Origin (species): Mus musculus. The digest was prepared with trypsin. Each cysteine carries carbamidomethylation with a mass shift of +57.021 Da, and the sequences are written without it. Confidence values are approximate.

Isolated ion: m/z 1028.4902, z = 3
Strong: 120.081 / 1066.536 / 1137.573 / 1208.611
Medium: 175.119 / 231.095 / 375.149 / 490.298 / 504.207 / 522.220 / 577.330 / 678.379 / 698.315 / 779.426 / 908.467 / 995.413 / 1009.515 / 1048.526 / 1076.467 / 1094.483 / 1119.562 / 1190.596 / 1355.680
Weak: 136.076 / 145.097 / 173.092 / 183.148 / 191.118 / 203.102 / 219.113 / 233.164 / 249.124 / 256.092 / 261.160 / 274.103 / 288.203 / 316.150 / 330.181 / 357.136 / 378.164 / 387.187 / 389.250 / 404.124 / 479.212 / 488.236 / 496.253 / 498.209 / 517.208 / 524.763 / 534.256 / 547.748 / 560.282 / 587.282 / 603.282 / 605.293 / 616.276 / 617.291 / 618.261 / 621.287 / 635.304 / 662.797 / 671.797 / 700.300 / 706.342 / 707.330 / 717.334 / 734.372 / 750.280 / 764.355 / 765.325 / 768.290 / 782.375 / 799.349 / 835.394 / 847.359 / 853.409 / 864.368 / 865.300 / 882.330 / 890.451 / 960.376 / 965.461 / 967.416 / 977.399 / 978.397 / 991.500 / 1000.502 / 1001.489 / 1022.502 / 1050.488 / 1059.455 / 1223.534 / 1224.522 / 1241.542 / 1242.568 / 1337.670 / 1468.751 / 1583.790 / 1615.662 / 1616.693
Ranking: {"TEFTCENLVFTASDLFAAGTETTSTTLR": "high, 99%"}
Formula: C133H207N33O49S
Error: +1.5 ppm
Residues the ladder does not order: T1-E2, C5-E6, T11-S13
Ions assigned: y10 at 1066.54 | y11 at 1137.57 | y12 at 1208.61 | imm F at 120.08 | y7 at 779.43 | y9 at 1009.52 | y8 at 908.47 | b9 at 1094.48 | y13 at 1355.68 | b8 at 995.41 | b2 at 231.10 | y10-H2O at 1048.53 | y6 at 678.38 | y5 at 577.33 | y11-H2O at 1119.56 | y1 at 175.12 | y12-H2O at 1190.60 | y4 at 490.30 | b9-H2O at 1076.47 | internal TASD at 375.15 | b10 at 1241.54 | b8-H2O M+1 at 978.40 | b8-H2O at 977.40 | y3 at 389.25 | b3 at 378.16 | y13-H2O at 1337.67 | internal FT at 249.12 | a2 at 203.10 | internal FA at 219.11 | b4 at 479.21 | internal LF-CO at 233.16 | internal LF at 261.16 | internal TA at 173.09 | b7 at 882.33 | y2 at 288.20 | internal SDL at 316.15 | internal ASD at 274.10 | internal CENL at 517.21 | internal ASD-H2O at 256.09 | y14 at 1468.75 | y11-H2O^2+ at 560.28 | b6 at 768.29 | b10-NH3 at 1224.52 | b7-NH3 at 865.30 | y9-H2O^2+ at 496.25 | b6-H2O at 750.28 | b10-H2O at 1223.53 | a8 at 967.42 | internal FA-CO at 191.12 | internal ASDL at 387.19 | internal CEN at 404.12 | y9-H2O at 991.50 | y10-H2O^2+ at 524.76 | y8-H2O at 890.45 | y15 at 1583.79 | internal TA-CO at 145.10